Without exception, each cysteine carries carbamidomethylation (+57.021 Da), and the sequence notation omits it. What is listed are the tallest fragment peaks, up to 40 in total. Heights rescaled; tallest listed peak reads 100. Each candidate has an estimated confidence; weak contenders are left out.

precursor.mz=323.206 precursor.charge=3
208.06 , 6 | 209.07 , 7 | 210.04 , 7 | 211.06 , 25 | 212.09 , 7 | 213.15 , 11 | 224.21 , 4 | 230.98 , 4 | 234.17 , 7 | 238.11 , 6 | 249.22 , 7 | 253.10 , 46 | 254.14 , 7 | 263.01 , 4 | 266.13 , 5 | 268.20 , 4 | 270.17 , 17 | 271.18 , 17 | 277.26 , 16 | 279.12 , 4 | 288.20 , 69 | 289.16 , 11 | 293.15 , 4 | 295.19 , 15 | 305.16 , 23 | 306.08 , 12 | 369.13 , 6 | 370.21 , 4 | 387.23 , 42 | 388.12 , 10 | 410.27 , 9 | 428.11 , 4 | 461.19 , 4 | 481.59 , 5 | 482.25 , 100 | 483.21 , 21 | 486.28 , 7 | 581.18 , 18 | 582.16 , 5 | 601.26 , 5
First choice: LRPDVVIR - near certain
Mods: none
Formula: C43H78N14O11
Backbone bonds with an ion: 5 of 7
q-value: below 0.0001
Protein's organism: Bacillus subtilis
Observed mass: 966.596 Da
Residues whose order the peaks leave open: L1-R2, I7-R8
Fragment ions: b2-NH3 = 253.10 | b2 = 270.17 | y2 = 288.20 | y3 = 387.23 | y3 isotope = 388.12 | b4 = 482.25 | b4 isotope = 483.21 | y4 = 486.28 | b5 = 581.18 | b5 isotope = 582.16 | y5 = 601.26

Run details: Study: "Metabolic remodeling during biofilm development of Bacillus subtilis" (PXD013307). The material is from Bacillus subtilis subsp. subtilis NCIB 3610 = ATCC 6051 = DSM 10. Experimental condition: strain: NCIB 3610; material: pellicle biofilm cells; time: 28 h. Enzyme: trypsin. Fragment ions were generated by HCD. Expect fragment mass errors of up to 0.5 m/z.